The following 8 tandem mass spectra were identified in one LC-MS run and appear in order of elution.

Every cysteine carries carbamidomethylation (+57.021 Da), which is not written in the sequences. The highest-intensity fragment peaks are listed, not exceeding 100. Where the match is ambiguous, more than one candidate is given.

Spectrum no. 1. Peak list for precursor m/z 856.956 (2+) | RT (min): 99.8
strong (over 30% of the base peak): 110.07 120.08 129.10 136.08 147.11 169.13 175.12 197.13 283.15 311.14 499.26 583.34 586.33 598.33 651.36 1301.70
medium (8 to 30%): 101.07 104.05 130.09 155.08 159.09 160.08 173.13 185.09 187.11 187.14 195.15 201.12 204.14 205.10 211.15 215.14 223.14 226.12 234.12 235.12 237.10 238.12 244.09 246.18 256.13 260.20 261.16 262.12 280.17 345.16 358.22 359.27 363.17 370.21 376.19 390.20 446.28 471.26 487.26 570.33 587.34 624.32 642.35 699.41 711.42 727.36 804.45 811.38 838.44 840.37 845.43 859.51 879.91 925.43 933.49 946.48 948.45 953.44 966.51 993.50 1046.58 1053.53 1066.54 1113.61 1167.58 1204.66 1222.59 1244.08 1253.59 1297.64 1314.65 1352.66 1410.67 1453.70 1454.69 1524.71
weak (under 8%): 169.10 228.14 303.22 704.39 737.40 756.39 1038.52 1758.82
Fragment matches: 147.11 (y1 +K), 246.18 (y2 +V), 359.27 (y3 +I), 804.45 (y7), 933.49 (y8 +E), 1046.58 (y9 +I), 1204.66 (y11 +GT), 1301.70 (y12 +P), 651.36 (y12^2), 311.14 (b2 +FY), 1352.66 (b12), 129.10 (y1-H2O), 130.09 (y1-NH3), 642.35 (y12-H2O^2), 283.15 (a2), 238.12 (int PGT-H2O), 256.13 (int PGT), 120.08 (imm. F), 136.08 (imm. Y)
Leading candidate: FYVPGTIENETTIVK at M+2
Est. probability: 99%
Intensity explained: 34%; Source protein: FACT complex subunit POB3 (POB3, Q5ALL8); Measured neutral mass: 1711.897 Da (M+2 peak)

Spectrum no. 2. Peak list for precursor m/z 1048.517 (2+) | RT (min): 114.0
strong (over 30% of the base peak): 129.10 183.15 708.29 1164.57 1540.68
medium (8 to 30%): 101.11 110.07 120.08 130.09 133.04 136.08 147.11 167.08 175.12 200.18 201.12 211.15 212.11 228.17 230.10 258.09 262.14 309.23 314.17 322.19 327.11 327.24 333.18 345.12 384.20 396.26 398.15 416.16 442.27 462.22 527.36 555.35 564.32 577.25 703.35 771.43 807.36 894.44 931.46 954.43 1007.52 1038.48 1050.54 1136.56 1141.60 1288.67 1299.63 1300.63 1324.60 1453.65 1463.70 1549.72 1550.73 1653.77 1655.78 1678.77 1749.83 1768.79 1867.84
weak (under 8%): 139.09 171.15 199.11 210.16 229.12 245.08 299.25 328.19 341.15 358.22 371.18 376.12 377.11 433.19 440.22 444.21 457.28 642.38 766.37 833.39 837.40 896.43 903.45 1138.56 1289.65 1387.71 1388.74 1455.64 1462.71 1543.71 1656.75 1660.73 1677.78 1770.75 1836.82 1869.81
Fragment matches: 147.11 (y1 +K), 262.14 (y2 +D), 333.18 (y3 +A), 462.22 (y4 +E), 577.25 (y5 +D), 708.29 (y6 +M), 807.36 (y7 +V), 954.43 (y8 +F), 1164.57 (y10 +PL), 1324.60 (y11 +C), 1453.65 (y12 +E), 1540.68 (y13 +S), 1653.77 (y14 +L), 1768.79 (y15 +D), 1867.84 (y16 +V), 228.17 (b2 +KV), 327.24 (b3 +V), 442.27 (b4 +D), 555.35 (b5 +L), 642.38 (b6 +S), 771.43 (b7 +E), 931.46 (b8 +C), 1141.60 (b10 +PL), 1288.67 (b11 +F), 129.10 (y1-H2O), 130.09 (y1-NH3), 444.21 (y4-H2O), 210.16 (b2-H2O), 211.15 (b2-NH3), 309.23 (b3-H2O), 101.11 (a1), 200.18 (a2), 299.25 (a3), 527.36 (a5), 201.12 (int LS), 229.12 (int DL), 230.10 (int CP-CO), 245.08 (int DE), 258.09 (int CP), 314.17 (int VVD), 328.19 (int VDL), 358.22 (int PLF), 371.18 (int CPL), 376.12 (int MDE), 377.11 (int SEC), 457.28 (int PLFV), 703.35 (int PLFVMD), 120.08 (imm. F), 133.04 (imm. C(cam))
Leading candidate: KVVDLSECPLFVMDEADK at M+1
Est. probability: 99%
Intensity explained: 57%; Source protein: ATP-dependent RNA helicase DHH1 (DHH1, Q5AAW3); Measured neutral mass: 2095.019 Da (M+1 peak)

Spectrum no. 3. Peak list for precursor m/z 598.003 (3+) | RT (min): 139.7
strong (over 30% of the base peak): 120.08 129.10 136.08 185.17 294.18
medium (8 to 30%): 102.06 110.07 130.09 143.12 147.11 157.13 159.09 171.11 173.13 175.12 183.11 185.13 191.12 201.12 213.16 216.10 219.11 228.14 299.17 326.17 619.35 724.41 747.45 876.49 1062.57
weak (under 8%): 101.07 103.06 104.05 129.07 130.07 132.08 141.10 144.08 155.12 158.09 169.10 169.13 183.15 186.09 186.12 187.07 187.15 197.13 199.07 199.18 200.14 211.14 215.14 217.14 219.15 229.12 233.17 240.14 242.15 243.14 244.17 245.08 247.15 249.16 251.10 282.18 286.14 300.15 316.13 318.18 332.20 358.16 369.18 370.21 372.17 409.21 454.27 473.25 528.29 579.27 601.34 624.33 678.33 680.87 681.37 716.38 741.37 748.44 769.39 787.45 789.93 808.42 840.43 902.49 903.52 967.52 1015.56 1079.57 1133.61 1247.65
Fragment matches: 147.11 (y1 +K), 294.18 (y2 +F), 409.21 (y3 +D), 619.35 (y5 +PL), 747.45 (y6 +K), 876.49 (y7 +E), 1062.57 (y8 +W), 1133.61 (y9 +A), 1247.65 (y10 +N), 624.33 (y10^2), 680.87 (y11^2 +L), 716.38 (y12^2 +A), 789.93 (y13^2 +F), 213.16 (b2 +LV), 129.10 (y1-H2O), 130.09 (y1-NH3), 601.34 (y5-H2O), 185.17 (a2), 157.13 (int AL-CO), 158.09 (int NA-CO), 183.15 (int PL-CO), 185.13 (int AL), 186.09 (int NA), 191.12 (int FA-CO), 200.14 (int LN-CO), 201.12 (int LD-CO), 211.14 (int PL), 219.11 (int FA), 219.15 (int VF-CO), 228.14 (int LN), 229.12 (int LD), 247.15 (int VF), 299.17 (int ALN), 316.13 (int WE), 318.18 (int VFA), 326.17 (int PLD), 332.20 (int FAL), 370.21 (int ALNA), 372.17 (int NAW), 454.27 (int KPLD), 473.25 (int PLDF), 102.06 (imm. E), 120.08 (imm. F), 159.09 (imm. W), 681.37 (y11^2 M+1)
Leading candidate: LVFALNAWEKPLDFK at M+1
Est. probability: 99%
Intensity explained: 67%; Source protein: cysteine--tRNA ligase (CAALFM_C113030CA, Q5AL46); Measured neutral mass: 1790.987 Da (M+1 peak)

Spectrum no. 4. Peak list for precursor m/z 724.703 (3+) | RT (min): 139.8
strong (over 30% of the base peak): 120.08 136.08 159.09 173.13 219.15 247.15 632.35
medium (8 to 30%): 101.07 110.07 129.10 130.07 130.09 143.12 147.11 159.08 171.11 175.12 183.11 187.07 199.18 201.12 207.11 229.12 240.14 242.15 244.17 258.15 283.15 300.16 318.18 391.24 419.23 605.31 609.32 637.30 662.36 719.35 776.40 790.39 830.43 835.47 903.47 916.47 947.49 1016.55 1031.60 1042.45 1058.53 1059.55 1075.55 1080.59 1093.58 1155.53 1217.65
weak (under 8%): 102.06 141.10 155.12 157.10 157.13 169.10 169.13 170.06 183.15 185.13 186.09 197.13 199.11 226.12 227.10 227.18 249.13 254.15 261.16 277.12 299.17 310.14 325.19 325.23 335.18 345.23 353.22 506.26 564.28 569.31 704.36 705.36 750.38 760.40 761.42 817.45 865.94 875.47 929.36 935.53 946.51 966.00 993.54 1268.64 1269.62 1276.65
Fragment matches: 147.11 (y1 +K), 261.16 (y2 +N), 318.18 (y3 +G), 419.23 (y4 +T), 605.31 (y5 +W), 719.35 (y6 +N), 790.39 (y7 +A), 903.47 (y8 +L), 1016.55 (y9 +I), 929.36 (b8), 1042.45 (b9 +L), 1155.53 (b10 +L), 129.10 (y1-H2O), 130.09 (y1-NH3), 207.11 (a2), 299.17 (int LAN), 705.36 (int PHDELL), 102.06 (imm. E), 110.07 (imm. H), 120.08 (imm. F), 159.09 (imm. W)
Leading candidate: SFDTPHDELLILANWTGNK at M+1
Est. probability: 99%
Intensity explained: 32%; Source protein: Mitochondrial transcription factor 1 (CAALFM_C202120WA, Q5ALP7); Measured neutral mass: 2171.087 Da (M+1 peak)

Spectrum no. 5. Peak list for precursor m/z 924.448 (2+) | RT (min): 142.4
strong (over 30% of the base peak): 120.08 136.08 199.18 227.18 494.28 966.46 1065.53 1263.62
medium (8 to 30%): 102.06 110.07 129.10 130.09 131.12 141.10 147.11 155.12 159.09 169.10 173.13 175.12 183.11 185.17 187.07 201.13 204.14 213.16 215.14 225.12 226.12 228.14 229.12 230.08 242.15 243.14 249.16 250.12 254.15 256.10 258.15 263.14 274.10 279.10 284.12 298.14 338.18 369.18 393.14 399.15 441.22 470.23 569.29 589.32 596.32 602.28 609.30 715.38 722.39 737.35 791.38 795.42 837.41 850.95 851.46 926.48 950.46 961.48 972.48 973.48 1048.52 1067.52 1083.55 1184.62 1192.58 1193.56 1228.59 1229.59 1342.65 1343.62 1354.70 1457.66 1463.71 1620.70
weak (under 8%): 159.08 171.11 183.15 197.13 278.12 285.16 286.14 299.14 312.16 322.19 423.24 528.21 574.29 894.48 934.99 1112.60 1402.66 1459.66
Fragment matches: 175.12 (y1 +R), 322.19 (y2 +F), 423.24 (y3 +T), 494.28 (y4 +A), 609.30 (y5 +D), 722.39 (y6 +I), 837.41 (y7 +D), 966.46 (y8 +E), 1065.53 (y9 +V), 1228.59 (y10 +Y), 1457.66 (y12 +DN), 227.18 (b2 +LL), 602.28 (b5-NH3), 199.18 (a2), 393.14 (int YDN), 102.06 (imm. E), 120.08 (imm. F), 136.08 (imm. Y), 1229.59 (y10 M+1)
Leading candidate: LLYDNYVEDIDATFR at M+1
Est. probability: 98%
Intensity explained: 38%; Source protein: Glycylpeptide N-tetradecanoyltransferase (NMT1, P30418); Measured neutral mass: 1846.881 Da (M+1 peak)

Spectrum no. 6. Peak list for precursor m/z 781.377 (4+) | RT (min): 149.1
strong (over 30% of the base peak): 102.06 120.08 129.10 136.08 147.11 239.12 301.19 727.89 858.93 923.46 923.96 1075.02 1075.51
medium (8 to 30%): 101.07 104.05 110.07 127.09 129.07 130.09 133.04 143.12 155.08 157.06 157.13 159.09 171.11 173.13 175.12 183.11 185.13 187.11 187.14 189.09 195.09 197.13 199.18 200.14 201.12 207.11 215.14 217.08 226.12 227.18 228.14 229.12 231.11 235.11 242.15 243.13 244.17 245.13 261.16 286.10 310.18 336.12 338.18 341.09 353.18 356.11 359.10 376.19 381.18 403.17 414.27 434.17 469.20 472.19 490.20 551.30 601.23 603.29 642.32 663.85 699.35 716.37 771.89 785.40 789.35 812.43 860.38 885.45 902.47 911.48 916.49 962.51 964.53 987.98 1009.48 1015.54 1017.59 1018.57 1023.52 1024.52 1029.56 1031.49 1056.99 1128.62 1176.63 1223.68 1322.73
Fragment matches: 147.11 (y1 +K), 244.17 (y2 +P), 301.19 (y3 +G), 414.27 (y4 +I), 885.45 (y8), 663.85 (y11^2 +WVR), 727.89 (y12^2 +Q), 785.40 (y13^2 +D), 858.93 (y14^2 +F), 923.46 (y15^2 +E), 987.98 (y16^2 +E), 1031.49 (y17^2 +S), 1075.02 (y18^2 +S), 217.08 (b2 +ES), 490.20 (b4 +CL), 789.35 (b7 +ELG), 860.38 (b8 +A), 129.10 (y1-H2O), 130.09 (y1-NH3), 1024.52 (y9-NH3), 359.10 (b3-H2O), 472.19 (b4-H2O), 601.23 (b5-H2O), 102.06 (a1), 189.09 (a2), 242.15 (int LGA), 403.17 (int CLE), 101.07 (imm. Q), 104.05 (imm. M), 120.08 (imm. F), 133.04 (imm. C(cam)), 159.09 (imm. W), 923.96 (y15^2 M+1), 1075.51 (y18^2 M+1)
Leading candidate: ESCLELGALSSEEFDQWVRPENMIGPK at M+1
Est. probability: 99%
Intensity explained: 49%; Source protein: fumarate hydratase (FOB64_001628, A0A8H6C4P0); Measured neutral mass: 3121.479 Da (M+1 peak)

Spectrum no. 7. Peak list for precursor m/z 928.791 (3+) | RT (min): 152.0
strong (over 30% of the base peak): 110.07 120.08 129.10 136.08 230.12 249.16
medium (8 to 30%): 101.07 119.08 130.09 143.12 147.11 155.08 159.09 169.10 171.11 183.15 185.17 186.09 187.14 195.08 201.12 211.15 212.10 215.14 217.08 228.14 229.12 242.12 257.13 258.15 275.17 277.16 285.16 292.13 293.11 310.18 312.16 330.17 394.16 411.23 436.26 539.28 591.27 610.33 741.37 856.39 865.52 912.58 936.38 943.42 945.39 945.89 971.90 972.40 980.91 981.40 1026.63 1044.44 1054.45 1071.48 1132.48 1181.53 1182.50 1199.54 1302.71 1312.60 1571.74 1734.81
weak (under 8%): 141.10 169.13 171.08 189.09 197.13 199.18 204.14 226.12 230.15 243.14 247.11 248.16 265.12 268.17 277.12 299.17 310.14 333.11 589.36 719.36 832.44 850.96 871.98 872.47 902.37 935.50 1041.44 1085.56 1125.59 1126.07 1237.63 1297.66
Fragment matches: 147.11 (y1 +K), 275.17 (y2 +Q), 719.36 (y6), 832.44 (y7 +L), 1237.63 (y10 +YEL), 277.16 (b2 +LY), 129.10 (y1-H2O), 130.09 (y1-NH3), 258.15 (y2-NH3), 249.16 (a2), 101.07 (imm. Q), 110.07 (imm. H), 136.08 (imm. Y)
Leading candidate: LYTDYIDHPTNNVYELLESIDQK at M+1
Est. probability: 85%
Competing matches: something unlisted (15%)
Intensity explained: 25%; Source protein: GTPase (MTG1, Q59UI0); Measured neutral mass: 2783.351 Da (M+1 peak)

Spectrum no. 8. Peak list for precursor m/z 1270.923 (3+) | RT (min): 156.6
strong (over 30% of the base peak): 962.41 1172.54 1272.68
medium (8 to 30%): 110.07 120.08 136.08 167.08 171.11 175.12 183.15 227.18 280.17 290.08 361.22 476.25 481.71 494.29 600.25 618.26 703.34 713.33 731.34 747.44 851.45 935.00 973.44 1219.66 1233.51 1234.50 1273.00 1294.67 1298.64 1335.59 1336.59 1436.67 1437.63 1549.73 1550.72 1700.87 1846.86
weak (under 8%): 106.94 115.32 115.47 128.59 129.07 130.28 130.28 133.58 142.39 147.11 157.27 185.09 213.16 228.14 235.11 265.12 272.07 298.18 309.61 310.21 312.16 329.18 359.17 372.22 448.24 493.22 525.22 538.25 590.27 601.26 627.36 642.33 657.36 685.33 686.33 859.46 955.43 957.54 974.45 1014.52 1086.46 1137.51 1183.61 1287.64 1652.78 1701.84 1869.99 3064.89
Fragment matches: 175.12 (y1 +R), 361.22 (y3 +SV), 476.25 (y4 +D), 962.41 (y8), 481.71 (y8^2), 538.25 (y9^2 +I), 1172.54 (y10 +P), 1335.59 (y11 +Y), 1436.67 (y12 +T), 1549.73 (y13 +L), 290.08 (b2 +EC), 618.26 (b6), 731.34 (b7 +I), 272.07 (b2-H2O), 600.25 (b6-H2O), 713.33 (b7-H2O), 703.34 (a7), 280.17 (int PSL-H2O), 298.18 (int PSL), 329.18 (int ISAG), 136.08 (imm. Y), 1336.59 (y11 M+1), 1550.72 (y13 M+1)
Leading candidate: ECISAGIPTIGLCDTDMEPSLLTYPIPCNDDSVR at M+1
Est. probability: 90%
Intensity explained: 45%; Source protein: Mitochondrial 37S ribosomal protein MRP4 (CAALFM_C603730CA, A0A1D8PQ89); Measured neutral mass: 3809.747 Da (M+1 peak)

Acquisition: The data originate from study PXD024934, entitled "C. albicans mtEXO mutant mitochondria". Species sampled: Candida albicans. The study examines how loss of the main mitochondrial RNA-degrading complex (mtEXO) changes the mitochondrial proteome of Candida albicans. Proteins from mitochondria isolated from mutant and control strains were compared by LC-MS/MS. Sample details: material: isolated mitochondria; extract: FASP trypsin digest. The digesting enzyme was trypsin. Instrument = LTQ Orbitrap Elite; fragmentation = HCD.